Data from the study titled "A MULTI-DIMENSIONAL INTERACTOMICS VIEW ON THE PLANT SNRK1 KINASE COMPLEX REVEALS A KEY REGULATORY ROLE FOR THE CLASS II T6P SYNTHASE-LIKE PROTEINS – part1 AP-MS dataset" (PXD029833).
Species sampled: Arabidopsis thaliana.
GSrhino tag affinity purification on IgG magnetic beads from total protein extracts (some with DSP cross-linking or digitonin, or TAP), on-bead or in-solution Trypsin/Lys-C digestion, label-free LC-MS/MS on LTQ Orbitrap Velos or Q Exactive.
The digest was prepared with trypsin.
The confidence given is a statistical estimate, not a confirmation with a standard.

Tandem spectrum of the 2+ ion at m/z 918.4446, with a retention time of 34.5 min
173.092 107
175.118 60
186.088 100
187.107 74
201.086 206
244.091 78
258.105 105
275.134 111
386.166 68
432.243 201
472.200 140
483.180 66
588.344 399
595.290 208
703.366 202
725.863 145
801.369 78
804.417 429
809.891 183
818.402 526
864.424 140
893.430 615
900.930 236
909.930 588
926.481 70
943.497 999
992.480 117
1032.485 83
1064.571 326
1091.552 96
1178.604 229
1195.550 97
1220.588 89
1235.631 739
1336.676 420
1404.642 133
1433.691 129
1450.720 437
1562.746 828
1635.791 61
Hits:
#1 AEGQNTGNFLTDRPSTK (prob. 98%)
Calculated monoisotopic mass: 1834.8810 Da
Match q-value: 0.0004
Stretches of unproven order: A1-E2, F9-L10, P14-K17
Ion assignments:
y4 432.243
y5 588.344
y6 703.366
y7 804.417
y9 1064.571
y10 1178.604
y11 1235.631
y12 1336.676
y13 1450.720
y13++ 725.863
y15 1635.791
y15++ 818.402
b2 201.086
b3 258.105
b4 386.166
b13 1404.642
y13-NH3 1433.691
y15-NH3++ 809.891
b5-NH3 483.180
a2 173.092
parent-NH3++ 909.930
internal-GQ 186.088